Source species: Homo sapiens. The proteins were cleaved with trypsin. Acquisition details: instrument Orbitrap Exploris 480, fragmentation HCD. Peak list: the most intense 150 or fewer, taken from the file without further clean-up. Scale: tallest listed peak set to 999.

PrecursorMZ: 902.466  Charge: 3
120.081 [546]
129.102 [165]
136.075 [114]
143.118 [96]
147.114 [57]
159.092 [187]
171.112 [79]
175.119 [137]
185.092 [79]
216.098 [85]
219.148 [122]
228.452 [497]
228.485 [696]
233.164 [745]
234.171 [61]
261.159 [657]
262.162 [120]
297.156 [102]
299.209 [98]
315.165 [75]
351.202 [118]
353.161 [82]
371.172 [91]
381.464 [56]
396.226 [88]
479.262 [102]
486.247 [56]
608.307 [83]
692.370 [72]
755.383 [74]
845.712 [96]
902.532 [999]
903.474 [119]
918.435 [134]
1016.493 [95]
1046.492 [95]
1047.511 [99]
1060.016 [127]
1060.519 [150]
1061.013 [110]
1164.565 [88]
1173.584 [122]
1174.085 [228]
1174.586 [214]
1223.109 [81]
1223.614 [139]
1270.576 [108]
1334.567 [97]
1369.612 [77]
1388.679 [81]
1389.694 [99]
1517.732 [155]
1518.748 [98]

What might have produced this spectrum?
1) IFVGGLSVNTTVEDVKQYFEQFGK (0.99)

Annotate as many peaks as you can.
a2 at 233.164 | b2 at 261.159 | Imm-F at 120.081 | y21²⁺ iso1 at 1174.085 | y21²⁺ iso2 at 1174.586 | y1-H2O at 129.102 | y12 at 1517.732 | y18²⁺ iso1 at 1060.519 | y22²⁺ iso1 at 1223.614 | y7 at 918.435 | y18²⁺ at 1060.016 | y21²⁺ at 1173.584 | b2 iso1 at 262.162 | y3 at 351.202 | Imm-Y at 136.075 | y18²⁺ iso2 at 1061.013 | y4 at 479.262 | int(VNT-H2O) at 297.156 | y11 iso1 at 1389.694 | y12 iso1 at 1518.748 | int(GL-CO) at 143.118 | y8 at 1046.492 | y17²⁺ at 1016.493 | y21-H2O²⁺ at 1164.565 | int(NT) at 216.098 | y5 at 608.307 | y22²⁺ at 1223.109 | y11 at 1388.679 | int(GL) at 171.112 | int(VNT) at 315.165 | y6 at 755.383 | y1 at 147.114